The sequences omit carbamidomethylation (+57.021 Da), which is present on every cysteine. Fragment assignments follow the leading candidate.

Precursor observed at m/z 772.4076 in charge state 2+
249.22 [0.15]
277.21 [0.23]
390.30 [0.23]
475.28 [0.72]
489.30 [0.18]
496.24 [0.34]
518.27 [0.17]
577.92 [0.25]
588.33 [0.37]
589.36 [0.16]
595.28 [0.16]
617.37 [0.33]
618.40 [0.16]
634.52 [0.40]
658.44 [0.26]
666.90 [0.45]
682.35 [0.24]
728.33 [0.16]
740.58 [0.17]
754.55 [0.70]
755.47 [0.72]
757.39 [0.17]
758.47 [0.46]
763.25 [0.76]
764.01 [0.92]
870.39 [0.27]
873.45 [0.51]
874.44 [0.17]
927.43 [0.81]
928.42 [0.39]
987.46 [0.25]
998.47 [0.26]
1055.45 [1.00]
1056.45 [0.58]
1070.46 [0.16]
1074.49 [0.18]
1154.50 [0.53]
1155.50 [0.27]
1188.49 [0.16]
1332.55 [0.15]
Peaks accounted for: a2 249.22, b2 277.21, b3 390.30, b4 489.30, y4 496.24, a5 518.27, y12 2+ 577.92, y5 595.28, b6 617.37, b6 iso1 618.40, y13 2+ 634.52, y6 682.35, b8-H2O 757.39, precursor-H2O 2+ 763.25, y8 870.39, y9 927.43, y9 iso1 928.42, y10 998.47, y11 1055.45, y11 iso1 1056.45, y12 1154.50, y12 iso1 1155.50
Matches: {"YLIVGAGTSSVSAYR": 0.99}
Mods: none
Theoretical neutral mass: 1542.8042 Da
Precursor mass error: -2.3 ppm
Cleavages seen: 9 of 14

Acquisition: The sample was sourced from Magallana gigas. Sample details: material: gill mitochondria; extract: phosphoprotein-enriched mitochondrial proteins. Cleavage enzyme: trypsin. Expect fragment mass errors of up to 0.5 m/z.